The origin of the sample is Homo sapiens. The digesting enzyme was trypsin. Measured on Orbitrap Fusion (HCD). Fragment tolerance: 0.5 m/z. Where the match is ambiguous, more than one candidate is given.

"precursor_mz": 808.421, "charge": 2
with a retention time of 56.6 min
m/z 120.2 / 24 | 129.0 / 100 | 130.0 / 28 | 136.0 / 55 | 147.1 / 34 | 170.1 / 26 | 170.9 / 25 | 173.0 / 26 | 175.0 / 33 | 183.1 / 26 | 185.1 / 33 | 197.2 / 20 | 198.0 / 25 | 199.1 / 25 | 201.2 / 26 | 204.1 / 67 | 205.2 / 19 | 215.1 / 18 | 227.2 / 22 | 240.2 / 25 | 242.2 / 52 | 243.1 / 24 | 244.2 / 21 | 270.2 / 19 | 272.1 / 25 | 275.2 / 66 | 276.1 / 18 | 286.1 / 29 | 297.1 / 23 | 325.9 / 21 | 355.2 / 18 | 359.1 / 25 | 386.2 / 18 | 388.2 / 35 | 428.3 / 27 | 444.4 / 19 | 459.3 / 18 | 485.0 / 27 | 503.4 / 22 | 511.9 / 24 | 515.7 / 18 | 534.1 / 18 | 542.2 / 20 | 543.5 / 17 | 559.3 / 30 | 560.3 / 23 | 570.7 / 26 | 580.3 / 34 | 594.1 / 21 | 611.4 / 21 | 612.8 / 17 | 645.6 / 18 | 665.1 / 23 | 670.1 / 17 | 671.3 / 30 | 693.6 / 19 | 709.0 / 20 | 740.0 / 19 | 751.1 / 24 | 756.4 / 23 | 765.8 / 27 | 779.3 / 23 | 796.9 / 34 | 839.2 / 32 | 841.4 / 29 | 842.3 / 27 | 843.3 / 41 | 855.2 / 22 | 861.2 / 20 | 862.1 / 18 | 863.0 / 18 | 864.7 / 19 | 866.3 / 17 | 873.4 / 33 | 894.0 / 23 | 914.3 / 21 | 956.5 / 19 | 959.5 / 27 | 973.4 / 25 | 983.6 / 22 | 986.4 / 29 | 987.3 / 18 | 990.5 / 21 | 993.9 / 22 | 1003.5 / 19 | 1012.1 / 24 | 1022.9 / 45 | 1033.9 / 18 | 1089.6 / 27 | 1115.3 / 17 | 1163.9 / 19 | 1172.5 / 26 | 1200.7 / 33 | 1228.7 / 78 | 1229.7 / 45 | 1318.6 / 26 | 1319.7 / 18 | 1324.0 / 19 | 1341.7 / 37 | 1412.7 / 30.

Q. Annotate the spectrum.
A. 129.0 y_1-H2O; 147.1 y_1; 204.1 y_2; 275.2 y_3; 359.1 a_3; 388.2 y_4; 670.1 b_6-NH3; 671.3 b_12^2; 693.6 y_13^2; 751.1 y_14^2; 873.4 b_8; 986.4 b_9; 987.3 b_9 iso1; 1172.5 y_11; 1228.7 b_11; 1229.7 y_12; 1341.7 b_12; 1412.7 b_13

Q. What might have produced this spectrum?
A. DDRGQDVSILEIAGK (98%)

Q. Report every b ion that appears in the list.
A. b8, b9, b11, b12 and b13.

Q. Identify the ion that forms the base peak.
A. For m/z 129.0, the assignment is y_1-H2O: the last residue (K), charge 1+ after loss of water.

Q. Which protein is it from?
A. Myomesin-2 (MYOM2, P54296), residues 1204 to 1218.

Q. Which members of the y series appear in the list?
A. y1, y2, y3, y4, y11, y12, y13 and y14.